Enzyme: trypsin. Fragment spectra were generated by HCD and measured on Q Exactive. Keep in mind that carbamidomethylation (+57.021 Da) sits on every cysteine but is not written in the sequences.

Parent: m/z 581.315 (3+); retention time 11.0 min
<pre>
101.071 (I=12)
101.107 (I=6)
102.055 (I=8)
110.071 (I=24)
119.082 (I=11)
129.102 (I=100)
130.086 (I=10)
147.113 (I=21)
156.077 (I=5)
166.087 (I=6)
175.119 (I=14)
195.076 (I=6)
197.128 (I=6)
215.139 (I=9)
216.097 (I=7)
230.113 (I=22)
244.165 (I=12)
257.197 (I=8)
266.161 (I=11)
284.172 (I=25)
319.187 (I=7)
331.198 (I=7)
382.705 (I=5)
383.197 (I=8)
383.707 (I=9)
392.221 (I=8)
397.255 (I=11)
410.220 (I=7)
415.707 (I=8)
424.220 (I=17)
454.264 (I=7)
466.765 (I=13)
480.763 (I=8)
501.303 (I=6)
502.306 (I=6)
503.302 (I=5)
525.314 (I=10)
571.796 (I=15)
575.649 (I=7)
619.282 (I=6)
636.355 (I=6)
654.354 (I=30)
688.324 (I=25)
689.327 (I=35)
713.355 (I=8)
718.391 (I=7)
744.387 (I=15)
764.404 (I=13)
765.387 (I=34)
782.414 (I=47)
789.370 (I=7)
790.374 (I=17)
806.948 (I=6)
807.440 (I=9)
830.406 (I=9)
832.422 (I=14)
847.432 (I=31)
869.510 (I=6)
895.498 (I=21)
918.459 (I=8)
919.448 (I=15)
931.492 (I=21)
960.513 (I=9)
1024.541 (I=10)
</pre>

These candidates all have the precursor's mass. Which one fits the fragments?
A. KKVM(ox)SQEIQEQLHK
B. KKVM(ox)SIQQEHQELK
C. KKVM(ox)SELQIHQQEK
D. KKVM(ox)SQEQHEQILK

KKVM(ox)SQEIQEQLHK, listed as A. Count the b and y ions that match: 16 for A, 5 for B, 7 for C and 9 for D.

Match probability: 0.99
Ion assignments: 101.071: Q immonium; 101.107: a1; 102.055: E immonium; 110.071: H immonium; 129.102: b2²⁺; 130.086: y1-NH3; 147.113: y1; 216.097: int(SQ); 257.197: b2; 266.161: y2-H2O; 284.172: y2; 382.705: y6-H2O²⁺; 383.197: y6-NH3²⁺; 397.255: y3; 415.707: b7-NH3²⁺; 424.220: b7²⁺; 480.763: b8²⁺; 503.302: b4; 525.314: y4; 654.354: y5; 718.391: b6; 764.404: y6-H2O; 765.387: y6-NH3; 782.414: y6; 830.406: b7-NH3; 847.432: b7; 895.498: y7; 960.513: b8; 1024.541: y8